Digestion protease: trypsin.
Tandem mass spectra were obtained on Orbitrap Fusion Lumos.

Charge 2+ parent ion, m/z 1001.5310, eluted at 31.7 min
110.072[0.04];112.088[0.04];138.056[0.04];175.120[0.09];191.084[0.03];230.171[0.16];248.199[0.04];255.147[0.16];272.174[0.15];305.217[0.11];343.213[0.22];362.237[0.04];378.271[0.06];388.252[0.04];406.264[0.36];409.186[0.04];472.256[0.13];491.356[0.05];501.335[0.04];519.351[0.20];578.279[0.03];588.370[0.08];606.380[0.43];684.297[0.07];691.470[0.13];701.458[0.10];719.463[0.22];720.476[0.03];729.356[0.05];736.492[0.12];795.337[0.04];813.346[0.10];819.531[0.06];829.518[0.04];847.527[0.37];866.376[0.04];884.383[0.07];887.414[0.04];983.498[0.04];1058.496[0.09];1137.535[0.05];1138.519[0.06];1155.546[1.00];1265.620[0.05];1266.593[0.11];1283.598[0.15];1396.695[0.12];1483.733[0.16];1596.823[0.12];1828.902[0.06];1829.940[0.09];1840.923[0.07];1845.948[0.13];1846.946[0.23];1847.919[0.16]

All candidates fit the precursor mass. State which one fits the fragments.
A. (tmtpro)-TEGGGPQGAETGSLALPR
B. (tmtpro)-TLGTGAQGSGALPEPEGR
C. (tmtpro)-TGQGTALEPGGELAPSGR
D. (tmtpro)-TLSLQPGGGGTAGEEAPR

D - (tmtpro)-TLSLQPGGGGTAGEEAPR.

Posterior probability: 99%
Annotation:
m/z 175.120: y1
m/z 272.174: y2
m/z 343.213: y3
m/z 472.256: y4
m/z 729.356: y7
m/z 887.414: y9
m/z 1058.496: y12
m/z 1155.546: y13
m/z 578.279: y13(2+)
m/z 1283.598: y14
m/z 1396.695: y15
m/z 1483.733: y16
m/z 1596.823: y17
m/z 406.264: b1
m/z 519.351: b2
m/z 606.380: b3
m/z 719.463: b4
m/z 847.527: b5
m/z 255.147: y2-17
m/z 1137.535: y13-18
m/z 1138.519: y13-17
m/z 1265.620: y14-18
m/z 1266.593: y14-17
m/z 501.335: b2-18
m/z 588.370: b3-18
m/z 701.458: b4-18
m/z 829.518: b5-18
m/z 378.271: a1
m/z 491.356: a2
m/z 691.470: a4
m/z 819.531: a5
m/z 112.088: imm. R-17
m/z 305.217: cleaved tag